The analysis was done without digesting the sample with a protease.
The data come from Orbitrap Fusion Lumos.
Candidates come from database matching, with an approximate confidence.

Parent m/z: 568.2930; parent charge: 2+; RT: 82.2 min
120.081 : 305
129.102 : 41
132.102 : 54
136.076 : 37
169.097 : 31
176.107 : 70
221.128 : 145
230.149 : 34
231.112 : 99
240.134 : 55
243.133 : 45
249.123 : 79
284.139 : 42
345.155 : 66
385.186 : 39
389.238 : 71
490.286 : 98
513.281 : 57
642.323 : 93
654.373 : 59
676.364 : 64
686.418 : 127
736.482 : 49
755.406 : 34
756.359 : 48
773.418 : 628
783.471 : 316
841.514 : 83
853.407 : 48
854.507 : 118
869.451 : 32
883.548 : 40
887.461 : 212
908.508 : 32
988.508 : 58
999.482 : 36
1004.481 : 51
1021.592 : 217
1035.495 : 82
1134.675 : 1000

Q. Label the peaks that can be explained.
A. 132.102 (y1 +L), 389.238 (y3 +KE), 490.286 (y4 +T), 676.364 (y5 +W), 773.418 (y6 +P), 887.461 (y7 +N), 988.508 (y8 +T), 249.123 (b2 +FT), 1004.481 (b8), 243.133 (y2-H2O), 755.406 (y6-H2O), 869.451 (y7-H2O), 231.112 (b2-H2O), 345.155 (b3-H2O), 221.128 (a2), 230.149 (int TK), 284.139 (int PW), 385.186 (int PWT), 513.281 (int PWTK), 642.323 (int PWTKE), 120.081 (immonium F)

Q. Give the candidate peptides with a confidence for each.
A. FTNPWTKEL
Match probability: 0.99

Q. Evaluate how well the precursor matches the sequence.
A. The expected m/z is 568.2928, making the error +0.4 ppm.

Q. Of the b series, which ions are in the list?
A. b2 and b8.

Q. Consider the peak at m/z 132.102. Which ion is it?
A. m/z 132.102, ion y1, the last residue (L), charge 1+.